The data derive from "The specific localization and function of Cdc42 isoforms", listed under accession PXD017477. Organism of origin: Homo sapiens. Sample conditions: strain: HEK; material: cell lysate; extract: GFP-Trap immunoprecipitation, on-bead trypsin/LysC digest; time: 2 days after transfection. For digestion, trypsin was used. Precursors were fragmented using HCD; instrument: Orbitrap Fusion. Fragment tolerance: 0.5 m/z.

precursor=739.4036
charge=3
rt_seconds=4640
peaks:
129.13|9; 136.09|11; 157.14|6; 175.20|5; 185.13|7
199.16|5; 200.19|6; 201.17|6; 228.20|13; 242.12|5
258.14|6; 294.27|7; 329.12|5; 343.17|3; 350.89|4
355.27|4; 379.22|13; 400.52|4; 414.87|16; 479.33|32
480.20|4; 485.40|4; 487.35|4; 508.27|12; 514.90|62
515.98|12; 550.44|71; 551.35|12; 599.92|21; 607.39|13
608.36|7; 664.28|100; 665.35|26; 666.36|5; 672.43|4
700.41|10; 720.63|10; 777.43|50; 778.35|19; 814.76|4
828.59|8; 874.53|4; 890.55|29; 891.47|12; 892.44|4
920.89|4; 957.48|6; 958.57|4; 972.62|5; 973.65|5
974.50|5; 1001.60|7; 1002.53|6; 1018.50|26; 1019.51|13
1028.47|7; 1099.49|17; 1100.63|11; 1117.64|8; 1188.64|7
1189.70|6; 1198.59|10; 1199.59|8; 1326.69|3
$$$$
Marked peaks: 379.22 [y3 +GRF] | 508.27 [y4 +E] | 607.39 [y5 +V] | 664.28 [y6 +G] | 777.43 [y7 +L] | 890.55 [y8 +L] | 1018.50 [y9 +Q] | 1117.64 [y10 +V] | 1188.64 [y11 +A] | 294.27 [b5^2] | 700.41 [b6 +L] | 350.89 [b6^2] | 828.59 [b7 +Q] | 414.87 [b7^2] | 957.48 [b8 +E] | 479.33 [b8^2] | 1028.47 [b9 +A] | 514.90 [b9^2] | 1099.49 [b10 +A] | 550.44 [b10^2] | 1198.59 [b11 +V] | 599.92 [b11^2] | 1326.69 [b12 +Q] | 720.63 [b13^2 +L] | 1001.60 [y9-NH3] | 974.50 [y18-H2O^2] | 672.43 [a6] | 608.36 [y5 iso1] | 665.35 [y6 iso1] | 778.35 [y7 iso1] | 891.47 [y8 iso1] | 958.57 [b8 iso1] | 1019.51 [y9 iso1] | 1100.63 [b10 iso1] | 1189.70 [y11 iso1] | 1199.59 [b11 iso1]
Call: HIHQALQEAAVQLLGVEGRF
Assignment confidence: secure
Chemical formula: C99H158N30O28
Monoisotopic mass: 2215.1862 Da
Precursor mass error: +1.3 ppm
Intensity explained: 80%
Bond coverage: 13 of 19
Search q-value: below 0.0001
Source protein: Phenylalanine--tRNA ligase, mitochondrial (FARS2, O95363)
Residues: 432-451
Organism: Homo sapiens
Neutral mass: 2215.189 Da